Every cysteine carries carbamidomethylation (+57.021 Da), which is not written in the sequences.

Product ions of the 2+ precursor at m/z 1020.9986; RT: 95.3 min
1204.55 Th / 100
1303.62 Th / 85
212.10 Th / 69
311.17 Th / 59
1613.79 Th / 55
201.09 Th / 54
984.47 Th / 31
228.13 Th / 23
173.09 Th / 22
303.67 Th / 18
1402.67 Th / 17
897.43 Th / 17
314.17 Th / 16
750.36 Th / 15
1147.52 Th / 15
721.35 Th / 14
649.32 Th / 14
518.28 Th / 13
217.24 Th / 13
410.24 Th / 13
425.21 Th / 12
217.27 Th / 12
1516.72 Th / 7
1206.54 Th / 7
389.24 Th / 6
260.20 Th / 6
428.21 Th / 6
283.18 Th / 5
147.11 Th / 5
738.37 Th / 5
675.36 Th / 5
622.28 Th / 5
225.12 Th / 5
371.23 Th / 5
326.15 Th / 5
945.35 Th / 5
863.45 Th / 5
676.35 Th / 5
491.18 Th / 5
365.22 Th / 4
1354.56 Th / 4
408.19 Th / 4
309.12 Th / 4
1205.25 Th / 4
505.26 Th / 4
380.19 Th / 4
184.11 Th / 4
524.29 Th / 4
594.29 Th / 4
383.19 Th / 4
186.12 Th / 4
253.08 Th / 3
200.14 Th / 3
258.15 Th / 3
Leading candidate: AEINPNVVGYSFTMEEIK
Match probability: 99%
Chemical formula: C91H141N21O30S
Calculated mass: 2039.9874 Da
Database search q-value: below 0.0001
Residues the ladder does not order: A1-E2
Labelled peaks:
| m/z | ion |
|---|---|
| 147.11 | y1 |
| 173.09 | a2 |
| 184.11 | int NP-CO |
| 200.14 | int IN-CO |
| 201.09 | b2 |
| 212.10 | int NP |
| 228.13 | int IN |
| 260.20 | y2 |
| 311.17 | int PNV |
| 314.17 | b3 |
| 326.15 | int NPN |
| 371.23 | y3-H2O |
| 389.24 | y3 |
| 425.21 | int NPNV |
| 428.21 | b4 |
| 491.18 | int TMEE |
| 518.28 | y4 |
| 622.28 | b6-NH3 |
| 649.32 | y5 |
| 721.35 | b7-NH3 |
| 738.37 | b7 |
| 750.36 | y6 |
| 897.43 | y7 |
| 984.47 | y8 |
| 1147.52 | y9 |
| 1204.55 | y10 |
| 1303.62 | y11 |
| 1402.67 | y12 |
| 1516.72 | y13 |
| 1613.79 | y14 |

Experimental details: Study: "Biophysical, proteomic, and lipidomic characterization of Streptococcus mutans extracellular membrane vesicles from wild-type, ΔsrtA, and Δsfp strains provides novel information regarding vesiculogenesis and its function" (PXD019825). The specimen is from Streptococcus mutans serotype C. Sample details: material: cytoplasmic membrane; medium: Terleckyj defined medium; genotype: wild type. Cleavage enzyme: trypsin. MS used: Q Exactive HF.